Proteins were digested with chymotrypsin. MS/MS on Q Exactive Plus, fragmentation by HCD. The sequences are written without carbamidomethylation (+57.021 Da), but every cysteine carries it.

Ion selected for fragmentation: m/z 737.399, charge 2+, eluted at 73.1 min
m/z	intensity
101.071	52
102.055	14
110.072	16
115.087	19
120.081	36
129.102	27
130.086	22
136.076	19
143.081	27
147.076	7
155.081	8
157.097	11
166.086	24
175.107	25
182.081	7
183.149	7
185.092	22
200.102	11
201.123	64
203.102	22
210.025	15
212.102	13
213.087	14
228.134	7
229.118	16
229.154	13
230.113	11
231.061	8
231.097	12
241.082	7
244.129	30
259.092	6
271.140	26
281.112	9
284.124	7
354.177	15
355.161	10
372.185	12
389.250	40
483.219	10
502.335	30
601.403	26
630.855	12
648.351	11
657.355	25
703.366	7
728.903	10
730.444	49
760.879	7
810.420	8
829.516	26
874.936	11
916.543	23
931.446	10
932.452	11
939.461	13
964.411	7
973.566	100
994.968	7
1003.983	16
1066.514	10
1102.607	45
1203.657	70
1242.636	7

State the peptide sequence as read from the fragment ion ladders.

Precursor m/z = 737.399, charge = 2+, neutral mass = 1472.783 Da.

Take water plus a proton (19.018) as the start and read the y series from the C-terminus:
y? 389.250: +370.232 = a gap of unknown composition
y? 502.335: +113.085 = L/I
y? 601.403: +99.068 = V
y? 730.444: +129.041 = E
y? 829.516: +99.072 = V
y? 916.543: +87.027 = S
y? 973.566: +57.023 = G
y? 1102.607: +129.041 = E
y? 1203.657: +101.050 = T
What is left from the last y ion to MH+: 270.13 = a gap that may be N + R (this step gives no order)

b series from the N-terminal end, starting value H+ (1.007):
b2 143.081: +142.074 = possibly A + A
b3 271.140: +128.059 = Q
b4 372.185: +101.045 = T

Together the steps give [142.074]QTEGSVEVL[370.232], with each open stretch written as its mass. L = Leu or Ile.

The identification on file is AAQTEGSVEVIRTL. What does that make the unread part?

142.074: AA, 142.074 by calculation
370.232: RTL, 370.233 by calculation
Its calculated mass is 1472.783 Da, and the precursor gives 1472.783.

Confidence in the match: high
Peak annotations:
389.250 y3
502.335 y4
601.403 y5
730.444 y6
829.516 y7
916.543 y8
973.566 y9
1102.607 y10
1203.657 y11
143.081 b2
271.140 b3
372.185 b4
657.355 y12-H2O^2
354.177 b4-H2O
355.161 b4-NH3
483.219 b5-H2O
115.087 a2
200.102 internal-AQ
201.123 internal-VE-CO
203.102 internal-TE-CO
212.102 internal-QT-H2O
213.087 internal-TE-H2O
229.118 internal-VE
230.113 internal-QT
231.097 internal-TE
244.129 internal-GSV
101.071 imm(Q)
102.055 imm(E)